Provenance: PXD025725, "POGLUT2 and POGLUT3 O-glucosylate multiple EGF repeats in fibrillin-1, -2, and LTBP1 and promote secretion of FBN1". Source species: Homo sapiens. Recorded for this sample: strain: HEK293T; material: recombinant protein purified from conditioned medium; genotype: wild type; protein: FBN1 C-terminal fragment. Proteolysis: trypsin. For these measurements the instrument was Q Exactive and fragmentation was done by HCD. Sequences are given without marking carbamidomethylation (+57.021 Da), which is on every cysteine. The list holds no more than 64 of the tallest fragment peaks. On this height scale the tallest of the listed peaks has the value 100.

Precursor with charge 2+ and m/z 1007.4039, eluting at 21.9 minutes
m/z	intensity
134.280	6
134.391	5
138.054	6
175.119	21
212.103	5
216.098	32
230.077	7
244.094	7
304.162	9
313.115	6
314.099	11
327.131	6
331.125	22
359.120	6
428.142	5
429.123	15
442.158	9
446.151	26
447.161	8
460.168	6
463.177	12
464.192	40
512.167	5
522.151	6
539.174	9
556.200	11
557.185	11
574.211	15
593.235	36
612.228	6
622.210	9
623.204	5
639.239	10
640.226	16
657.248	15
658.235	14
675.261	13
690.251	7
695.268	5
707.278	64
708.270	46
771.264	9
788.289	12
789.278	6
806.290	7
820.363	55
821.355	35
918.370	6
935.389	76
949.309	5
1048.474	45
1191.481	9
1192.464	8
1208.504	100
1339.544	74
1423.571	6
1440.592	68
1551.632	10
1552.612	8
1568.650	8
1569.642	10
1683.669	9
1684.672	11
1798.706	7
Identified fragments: y1 +R at 175.12 | y2 +E at 304.16 | y3 +C at 464.19 | y4 +E at 593.24 | y5 +N at 707.28 | y6 +I at 820.36 | y7 +D at 935.39 | y8 +L at 1048.47 | y9 +C at 1208.50 | y10 +M at 1339.54 | y11 +T at 1440.59 | y12 +Q at 1568.65 | y13 +D at 1683.67 | y14 +D at 1798.71 | b2 +TN at 216.10 | b3 +D at 331.13 | b4 +D at 446.15 | b5 +Q at 574.21 | b6 +T at 675.26 | y5-17 at 690.25 | y7-17 at 918.37 | y9-17 at 1191.48 | y11-17 at 1423.57 | y12-17 at 1551.63 | b3-18 at 313.12 | b3-17 at 314.10 | b4-18 at 428.14 | b4-17 at 429.12 | b5-18 at 556.20 | b5-17 at 557.19 | b6-18 at 657.25 | b6-17 at 658.24 | b7-18 at 788.29 | b7-17 at 789.28 | b8-17 at 949.31 | int. ND at 230.08 | int. DQ at 244.09 | int. DDQ at 359.12 | int. DDQT at 460.17 | y12 M+1 at 1569.64 | y13 M+1 at 1684.67
Suggested sequence: TNDDQTMCLDINECER
Conf.: secure, 99%
Modifications: only the fixed ones
Elemental formula: C76H124N24O34S3
Theoretical neutral mass: 2012.7874 Da
Error: +2.9 ppm
Share of listed intensity explained: 79%
Bond coverage: 14 of 15
From protein: Fibrillin-1 (FBN1, P35555)
Protein positions: 1882-1897
Species: Homo sapiens
Observed mass: 2012.793 Da